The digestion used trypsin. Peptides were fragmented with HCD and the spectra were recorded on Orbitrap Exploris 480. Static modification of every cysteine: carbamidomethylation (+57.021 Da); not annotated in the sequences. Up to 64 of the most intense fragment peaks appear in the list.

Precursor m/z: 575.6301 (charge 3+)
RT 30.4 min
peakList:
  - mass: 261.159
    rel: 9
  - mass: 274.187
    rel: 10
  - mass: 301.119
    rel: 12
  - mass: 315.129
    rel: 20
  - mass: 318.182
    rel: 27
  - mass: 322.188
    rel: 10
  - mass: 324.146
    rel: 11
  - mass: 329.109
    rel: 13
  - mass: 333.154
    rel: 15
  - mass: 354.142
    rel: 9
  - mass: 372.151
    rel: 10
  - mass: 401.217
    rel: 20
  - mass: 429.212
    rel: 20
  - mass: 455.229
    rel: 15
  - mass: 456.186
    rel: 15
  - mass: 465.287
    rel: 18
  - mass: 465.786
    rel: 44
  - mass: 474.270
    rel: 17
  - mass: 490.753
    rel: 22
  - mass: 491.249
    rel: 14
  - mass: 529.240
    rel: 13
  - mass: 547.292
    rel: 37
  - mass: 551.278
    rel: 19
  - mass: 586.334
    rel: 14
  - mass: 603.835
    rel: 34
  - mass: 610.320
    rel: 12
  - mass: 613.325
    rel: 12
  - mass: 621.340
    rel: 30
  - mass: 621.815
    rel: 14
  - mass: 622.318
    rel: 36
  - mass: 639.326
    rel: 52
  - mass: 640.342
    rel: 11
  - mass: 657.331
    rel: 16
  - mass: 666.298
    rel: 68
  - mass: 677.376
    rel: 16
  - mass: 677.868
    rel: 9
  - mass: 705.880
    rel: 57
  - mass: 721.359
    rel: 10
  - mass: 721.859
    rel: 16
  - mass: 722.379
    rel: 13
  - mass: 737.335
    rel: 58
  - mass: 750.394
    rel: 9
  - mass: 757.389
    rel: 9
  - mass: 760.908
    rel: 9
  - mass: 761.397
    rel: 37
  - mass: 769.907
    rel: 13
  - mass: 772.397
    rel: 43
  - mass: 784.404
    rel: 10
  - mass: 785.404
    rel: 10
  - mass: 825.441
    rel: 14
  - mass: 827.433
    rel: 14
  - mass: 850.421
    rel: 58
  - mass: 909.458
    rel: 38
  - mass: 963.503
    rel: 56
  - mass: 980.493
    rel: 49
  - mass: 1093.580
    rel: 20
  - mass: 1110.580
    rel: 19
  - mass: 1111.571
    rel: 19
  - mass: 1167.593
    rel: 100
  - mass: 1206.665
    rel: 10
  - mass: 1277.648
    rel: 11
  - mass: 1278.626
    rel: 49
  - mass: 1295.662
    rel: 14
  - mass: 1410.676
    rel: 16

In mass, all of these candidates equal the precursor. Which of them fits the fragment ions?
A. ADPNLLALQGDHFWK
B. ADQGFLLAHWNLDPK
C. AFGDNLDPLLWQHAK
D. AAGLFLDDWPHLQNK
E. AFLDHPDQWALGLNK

B. b and y ion matches: 3 for A, 14 for B, 1 for C, 2 for D and 2 for E.

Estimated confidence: confident
What each peak is: 315.129 = b_3, 318.182 = internal GFL, 322.188 = internal LAH, 333.154 = internal QGF, 354.142 = b_4-H2O, 372.151 = b_4, 455.229 = y_7++, 490.753 = y_8++, 529.240 = internal WNLD, 547.292 = y_9++, 603.835 = y_10++, 677.376 = y_11++, 705.880 = y_12++, 760.908 = y_13-H2O++, 761.397 = y_13-NH3++, 769.907 = y_13++, 772.397 = y_6, 909.458 = y_7, 980.493 = y_8, 1093.580 = y_9, 1206.665 = y_10